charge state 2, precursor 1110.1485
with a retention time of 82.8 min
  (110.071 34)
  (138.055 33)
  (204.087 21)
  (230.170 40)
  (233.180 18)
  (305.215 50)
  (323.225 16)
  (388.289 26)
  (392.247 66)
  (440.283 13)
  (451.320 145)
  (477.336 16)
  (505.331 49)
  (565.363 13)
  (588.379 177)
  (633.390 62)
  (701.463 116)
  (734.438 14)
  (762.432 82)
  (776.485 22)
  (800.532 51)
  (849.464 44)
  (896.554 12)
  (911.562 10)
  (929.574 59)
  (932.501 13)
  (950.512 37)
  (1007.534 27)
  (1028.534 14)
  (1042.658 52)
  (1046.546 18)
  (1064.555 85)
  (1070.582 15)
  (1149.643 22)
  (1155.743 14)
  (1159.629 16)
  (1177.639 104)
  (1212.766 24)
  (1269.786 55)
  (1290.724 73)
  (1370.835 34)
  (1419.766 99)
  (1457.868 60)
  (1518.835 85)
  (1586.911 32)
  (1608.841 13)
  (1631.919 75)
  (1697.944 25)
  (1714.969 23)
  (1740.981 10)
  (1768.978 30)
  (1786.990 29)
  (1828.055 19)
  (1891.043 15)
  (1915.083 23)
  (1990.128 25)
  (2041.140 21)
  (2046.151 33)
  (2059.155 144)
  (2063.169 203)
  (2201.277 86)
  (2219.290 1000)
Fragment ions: y1 = 451.320, y2 = 588.379, y3 = 701.463, y4 = 800.532, y5 = 929.574, y6 = 1042.658, y7 = 1155.743, y8 = 1212.766, y9 = 1269.786, y10 = 1370.835, y11 = 1457.868, y12 = 1586.911, y13 = 1714.969, y14 = 1828.055, b1 = 392.247, b2 = 505.331, b3 = 633.390, b4 = 762.432, b5 = 849.464, b6 = 950.512, b7 = 1007.534, b8 = 1064.555, b9 = 1177.639, b10 = 1290.724, b11 = 1419.766, b12 = 1518.835, b13 = 1631.919, b14 = 1768.978, y5-H2O = 911.562, y13-NH3 = 1697.944, b6-H2O = 932.501, b8-H2O = 1046.546, b9-H2O = 1159.629, a2 = 477.336, a4 = 734.438, a9 = 1149.643, a14 = 1740.981, precursor = 2219.290, immonium H = 110.071, whole tag = 305.215
Peptide candidates:
1. (tmtpro)-SIQESTGGIIEVLHK(tmtpro)	firm
Formula: C86[13C]14H169N21[15N]4O30
Mass error: +0.3 ppm
Share of listed intensity explained: 78%
Cleavages seen: 14 of 14
From protein: Peroxisomal multifunctional enzyme type 2 (Hsd17b4, P97852)
Protein positions: 287-301
Species: Rattus norvegicus
Neutral mass: 2218.282 Da

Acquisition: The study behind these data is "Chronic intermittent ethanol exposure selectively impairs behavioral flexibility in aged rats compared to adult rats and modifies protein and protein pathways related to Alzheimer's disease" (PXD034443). Taxon: Rattus norvegicus. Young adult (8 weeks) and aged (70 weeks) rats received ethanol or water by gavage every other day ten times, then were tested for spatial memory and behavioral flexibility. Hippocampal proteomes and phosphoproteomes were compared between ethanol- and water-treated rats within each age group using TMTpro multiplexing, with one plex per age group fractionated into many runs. Sample details: material: hippocampus; time: young adult (8 weeks old at start); tmt mix: ethanol gavage and water gavage rats; fraction: 6. The proteins had been digested by trypsin. What were the spectra measured on? Q Exactive HF.